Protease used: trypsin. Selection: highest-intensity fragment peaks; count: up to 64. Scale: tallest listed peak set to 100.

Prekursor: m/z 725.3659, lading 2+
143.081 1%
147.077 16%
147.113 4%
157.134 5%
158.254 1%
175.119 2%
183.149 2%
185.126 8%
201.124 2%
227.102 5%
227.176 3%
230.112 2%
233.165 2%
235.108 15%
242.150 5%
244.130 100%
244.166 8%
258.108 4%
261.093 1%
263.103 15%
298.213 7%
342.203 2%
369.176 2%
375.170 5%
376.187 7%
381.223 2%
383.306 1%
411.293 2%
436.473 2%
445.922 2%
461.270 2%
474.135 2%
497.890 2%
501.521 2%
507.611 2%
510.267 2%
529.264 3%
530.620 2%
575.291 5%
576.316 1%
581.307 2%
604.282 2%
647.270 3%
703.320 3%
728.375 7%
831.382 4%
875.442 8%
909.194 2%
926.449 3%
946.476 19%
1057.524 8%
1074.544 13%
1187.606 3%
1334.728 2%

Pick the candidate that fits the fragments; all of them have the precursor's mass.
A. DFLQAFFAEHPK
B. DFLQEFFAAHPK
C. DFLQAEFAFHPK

The peptide is DFLQAFFAEHPK (A).

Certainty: 99%
Fragment annotation: [(147.113, "y1"), (235.108, "a2"), (244.166, "y2"), (263.103, "b2"), (376.187, "b3"), (381.223, "y3"), (510.267, "y4"), (529.264, "y9-NH3(2+)"), (575.291, "b5"), (581.307, "y5"), (728.375, "y6"), (875.442, "y7"), (946.476, "y8"), (1057.524, "y9-NH3"), (1074.544, "y9"), (1187.606, "y10")]